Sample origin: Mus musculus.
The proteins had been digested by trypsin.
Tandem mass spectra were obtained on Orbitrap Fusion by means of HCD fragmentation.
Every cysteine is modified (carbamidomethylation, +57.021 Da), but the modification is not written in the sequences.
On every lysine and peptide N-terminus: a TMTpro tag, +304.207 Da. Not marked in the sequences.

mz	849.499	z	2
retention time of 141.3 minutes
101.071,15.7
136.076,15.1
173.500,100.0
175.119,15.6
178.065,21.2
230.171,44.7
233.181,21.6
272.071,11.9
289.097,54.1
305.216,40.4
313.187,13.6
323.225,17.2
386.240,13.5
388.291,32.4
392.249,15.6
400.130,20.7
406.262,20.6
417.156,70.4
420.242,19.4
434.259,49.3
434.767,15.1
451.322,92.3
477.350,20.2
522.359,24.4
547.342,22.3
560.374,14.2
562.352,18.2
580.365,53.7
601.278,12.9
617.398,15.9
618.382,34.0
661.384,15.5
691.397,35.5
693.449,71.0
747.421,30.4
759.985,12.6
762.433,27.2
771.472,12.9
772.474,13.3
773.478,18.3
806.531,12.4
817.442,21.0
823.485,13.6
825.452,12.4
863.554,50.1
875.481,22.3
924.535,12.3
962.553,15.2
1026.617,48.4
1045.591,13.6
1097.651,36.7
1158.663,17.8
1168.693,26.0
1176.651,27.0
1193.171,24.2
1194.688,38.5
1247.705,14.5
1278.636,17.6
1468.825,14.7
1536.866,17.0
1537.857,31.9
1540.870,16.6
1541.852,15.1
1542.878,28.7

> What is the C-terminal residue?
That is lysine (K).

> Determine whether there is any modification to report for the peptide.
None to report.

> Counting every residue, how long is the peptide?
The peptide is 11 residues long.

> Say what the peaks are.
305.216 = tag ion; 392.249 = b1; 451.322 = y1; 522.359 = y2; 562.352 = b3; 691.397 = b4; 762.433 = b5; 823.485 = y5; 962.553 = b7; 1176.651 = b9

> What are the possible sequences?
SLGEALSVDAK
Probability correct: 0.99
Close rivals: n/a

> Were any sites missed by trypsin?
It has none.